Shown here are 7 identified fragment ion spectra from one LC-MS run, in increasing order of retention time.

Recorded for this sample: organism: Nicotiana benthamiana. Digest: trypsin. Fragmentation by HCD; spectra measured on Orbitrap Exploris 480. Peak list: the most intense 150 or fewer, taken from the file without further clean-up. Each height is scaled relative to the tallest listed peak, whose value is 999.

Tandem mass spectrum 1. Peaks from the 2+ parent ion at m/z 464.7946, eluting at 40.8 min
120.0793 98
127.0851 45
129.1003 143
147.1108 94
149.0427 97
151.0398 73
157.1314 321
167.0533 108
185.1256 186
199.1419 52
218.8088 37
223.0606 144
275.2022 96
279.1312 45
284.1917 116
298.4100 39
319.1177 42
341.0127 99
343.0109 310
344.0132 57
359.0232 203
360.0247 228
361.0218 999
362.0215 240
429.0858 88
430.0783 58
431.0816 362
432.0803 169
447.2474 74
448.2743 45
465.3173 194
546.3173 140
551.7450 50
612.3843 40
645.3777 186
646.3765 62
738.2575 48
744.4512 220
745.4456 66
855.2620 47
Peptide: AIVVVGDKK
Confidence: 0.99
Error: -0.7 ppm; Backbone bonds with an ion: 6 of 8; Order not fixed by the main ion series: A1-I2, G6-D7
Peak assignments: 147.1108 is y1, 275.2022 is y2, 447.2474 is y4, 546.3173 is y5, 645.3777 is y6, 744.4512 is y7, 185.1256 is b2, 284.1917 is b3, 129.1003 is y1-H2O, 157.1314 is a2, 646.3765 is y6+i

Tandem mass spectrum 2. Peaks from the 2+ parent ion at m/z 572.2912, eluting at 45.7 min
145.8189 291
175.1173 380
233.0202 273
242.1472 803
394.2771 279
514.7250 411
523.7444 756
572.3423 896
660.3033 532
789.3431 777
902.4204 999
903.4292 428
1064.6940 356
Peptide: LQIEAGNNER
Confidence: 0.90
Error: -0.1 ppm; Backbone bonds with an ion: 4 of 9; Order not fixed by the main ion series: L1-Q2, A5-E9
Peak assignments: 175.1173 is y1, 660.3033 is y6, 789.3431 is y7, 902.4204 is y8, 242.1472 is b2, 903.4292 is y8+i

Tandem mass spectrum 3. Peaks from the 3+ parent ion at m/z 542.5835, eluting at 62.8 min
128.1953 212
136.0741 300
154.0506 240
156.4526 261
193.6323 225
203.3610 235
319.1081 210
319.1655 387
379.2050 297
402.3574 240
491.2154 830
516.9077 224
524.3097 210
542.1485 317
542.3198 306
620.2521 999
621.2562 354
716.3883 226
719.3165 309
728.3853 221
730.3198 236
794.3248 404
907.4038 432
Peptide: GGM[Oxidation]NRFDLVEGDGSR
Confidence: 0.90
Error: +1.4 ppm; Backbone bonds with an ion: 4 of 14; Order not fixed by the main ion series: G1-D7, G11-R15
Peak assignments: 491.2154 is y5, 620.2521 is y6, 794.3248 is b7, 907.4038 is b8, 319.1081 is int(GM[Oxidation]N), 621.2562 is y6+i

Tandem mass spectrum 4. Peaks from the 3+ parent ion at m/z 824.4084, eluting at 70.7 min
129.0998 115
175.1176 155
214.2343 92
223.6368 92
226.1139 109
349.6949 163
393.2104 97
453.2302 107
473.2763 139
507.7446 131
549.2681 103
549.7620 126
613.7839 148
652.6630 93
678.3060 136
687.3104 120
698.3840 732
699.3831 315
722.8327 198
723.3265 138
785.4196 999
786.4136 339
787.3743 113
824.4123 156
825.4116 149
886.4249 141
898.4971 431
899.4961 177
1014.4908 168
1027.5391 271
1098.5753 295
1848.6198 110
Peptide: KFSHLDSAQTEEAEISPQVQAR
Confidence: 0.90
Error: -2.2 ppm; Backbone bonds with an ion: 9 of 21; Order not fixed by the main ion series: K1-A8, T10-E12, P17-Q18, V19-A21
Peak assignments: 175.1176 is y1, 473.2763 is y4, 698.3840 is y6, 349.6949 is y6^2, 785.4196 is y7, 393.2104 is y7^2, 898.4971 is y8, 1027.5391 is y9, 1098.5753 is y10, 886.4249 is b8, 1014.4908 is b9, 507.7446 is b9^2, 687.3104 is b12^2, 722.8327 is b13^2, 549.2681 is b10-H2O^2, 549.7620 is b10-NH3^2, 613.7839 is b11-H2O^2, 678.3060 is b12-H2O^2, 226.1139 is int(PQ), 699.3831 is y6+i, 899.4961 is y8+i

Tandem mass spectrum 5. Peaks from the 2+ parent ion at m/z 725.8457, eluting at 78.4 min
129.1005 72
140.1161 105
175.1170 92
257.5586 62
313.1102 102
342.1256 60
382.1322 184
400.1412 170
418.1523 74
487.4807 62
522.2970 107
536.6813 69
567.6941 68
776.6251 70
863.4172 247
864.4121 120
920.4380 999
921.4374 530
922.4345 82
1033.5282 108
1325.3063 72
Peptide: ESNSIGPEDTVFR
Confidence: 0.90
Error: +2.2 ppm; Backbone bonds with an ion: 5 of 12; Order not fixed by the main ion series: E1-S4, P7-D9, T10-F12
Peak assignments: 175.1170 is y1, 522.2970 is y4, 863.4172 is y7, 920.4380 is y8, 1033.5282 is y9, 418.1523 is b4, 313.1102 is b3-H2O, 400.1412 is b4-H2O, 342.1256 is int(PED), 921.4374 is y8+i, 922.4345 is y8+2i

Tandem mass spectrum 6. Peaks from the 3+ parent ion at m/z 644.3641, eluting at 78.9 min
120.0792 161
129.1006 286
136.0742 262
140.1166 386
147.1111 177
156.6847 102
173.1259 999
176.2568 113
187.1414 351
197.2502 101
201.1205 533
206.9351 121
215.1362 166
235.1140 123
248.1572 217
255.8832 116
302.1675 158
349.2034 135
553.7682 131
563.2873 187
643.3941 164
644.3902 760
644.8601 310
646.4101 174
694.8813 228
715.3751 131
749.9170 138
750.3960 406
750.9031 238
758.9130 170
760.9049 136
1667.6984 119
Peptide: TVTIQAGGKDQSVLLATTK
Confidence: 0.90
Error: -1.6 ppm; Backbone bonds with an ion: 8 of 18; Order not fixed by the main ion series: T1-V2, A6-V13, L14-A16
Peak assignments: 147.1111 is y1, 248.1572 is y2, 349.2034 is y3, 646.4101 is y6, 694.8813 is y14^2, 758.9130 is y15^2, 201.1205 is b2, 302.1675 is b3, 129.1006 is y1-H2O, 750.3960 is y15-NH3^2, 173.1259 is a2, 187.1414 is int(TI-CO), 215.1362 is int(TI), 750.9031 is y15-NH3^2+i

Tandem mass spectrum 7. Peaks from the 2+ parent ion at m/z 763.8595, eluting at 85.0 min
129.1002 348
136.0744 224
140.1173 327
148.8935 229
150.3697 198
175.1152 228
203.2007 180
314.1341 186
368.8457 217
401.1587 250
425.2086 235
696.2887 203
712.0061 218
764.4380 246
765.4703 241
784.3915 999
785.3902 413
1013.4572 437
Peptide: DDIGINDPYVSYR
Confidence: 0.90
Error: -0.3 ppm; Backbone bonds with an ion: 3 of 12; Order not fixed by the main ion series: D1-I5, N6-D7, P8-V10, S11-R13
Peak assignments: 425.2086 is y3, 784.3915 is y6, 1013.4572 is y8, 136.0744 is immonium Y, 785.3902 is y6+i